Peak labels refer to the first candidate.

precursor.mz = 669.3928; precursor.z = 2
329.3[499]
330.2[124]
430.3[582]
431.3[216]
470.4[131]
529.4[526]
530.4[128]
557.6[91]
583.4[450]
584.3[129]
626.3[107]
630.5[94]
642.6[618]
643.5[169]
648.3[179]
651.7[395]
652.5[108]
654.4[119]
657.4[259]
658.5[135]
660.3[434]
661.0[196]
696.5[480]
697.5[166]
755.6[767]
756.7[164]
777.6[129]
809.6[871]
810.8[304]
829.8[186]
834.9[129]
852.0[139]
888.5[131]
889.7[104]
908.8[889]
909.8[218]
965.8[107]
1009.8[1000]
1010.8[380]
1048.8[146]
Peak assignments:
y3 +GPR: 329.3
y4 +T: 430.3
y5 +V: 529.4
y6 +L: 642.6
y7 +L: 755.6
y11(2+): 557.6
b5: 470.4
b6 +L: 583.4
b7 +L: 696.5
b8 +L: 809.6
b9 +V: 908.8
b10 +T: 1009.8
b11-H2O: 1048.8
precursor-H2O(2+): 660.3
y4 13C: 431.3
y5 13C: 530.4
b6 13C: 584.3
y6 13C: 643.5
b7 13C: 697.5
y7 13C: 756.7
b8 13C: 810.8
b9 13C: 909.8
b10 13C: 1010.8
Best hit: (pyro)-QLTSGLLLVTGPR, 99%
Modifications: cyclisation to pyroglutamate on the N-terminus
Molecular formula: C60H104N16O18
Calculated monoisotopic mass: 1336.7715 Da
Error: -0.3 ppm
Matched intensity: 78%
Bonds covered: 7 of 12
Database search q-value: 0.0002

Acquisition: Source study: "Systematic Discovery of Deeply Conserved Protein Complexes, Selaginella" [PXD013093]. Source species: Selaginella moellendorffii. Conditions of this sample: run type: fraction series; material: green tissue; extract: native protein extract, size exclusion chromatography; fraction: SEC fraction 06. Digest: trypsin. MS/MS acquired on Orbitrap Fusion Lumos. Fragment masses are of low resolution, good to about 0.5 m/z.